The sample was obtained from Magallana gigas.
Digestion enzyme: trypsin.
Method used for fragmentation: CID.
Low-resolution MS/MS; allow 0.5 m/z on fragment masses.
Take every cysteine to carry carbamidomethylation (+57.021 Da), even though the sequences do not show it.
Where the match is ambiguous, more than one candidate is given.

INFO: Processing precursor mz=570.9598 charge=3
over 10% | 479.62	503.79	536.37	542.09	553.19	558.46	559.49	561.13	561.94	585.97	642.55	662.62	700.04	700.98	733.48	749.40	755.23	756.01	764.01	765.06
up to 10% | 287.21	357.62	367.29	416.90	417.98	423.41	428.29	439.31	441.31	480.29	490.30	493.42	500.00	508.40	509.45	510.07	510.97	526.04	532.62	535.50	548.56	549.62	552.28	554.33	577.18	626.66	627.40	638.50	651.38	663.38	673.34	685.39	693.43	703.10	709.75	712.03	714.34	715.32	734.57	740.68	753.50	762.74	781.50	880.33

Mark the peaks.
714.34: y5; 423.41: y6^2 +M; 479.62: y7^2 +L; 536.37: y8^2 +L; 585.97: y9^2 +V; 642.55: y10^2 +L; 700.04: y11^2 +D; 764.01: y12^2 +Q; 542.09: y13^3 +P; 428.29: b4; 753.50: b7 +LVL; 503.79: y12-H2O^3; 715.32: y5 13C

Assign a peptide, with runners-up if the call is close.
1. SPQDLVLLMHCIER, 99%

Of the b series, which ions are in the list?
b4 and b7.

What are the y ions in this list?
y5, y6, y7, y8, y9, y10, y11, y12 and y13.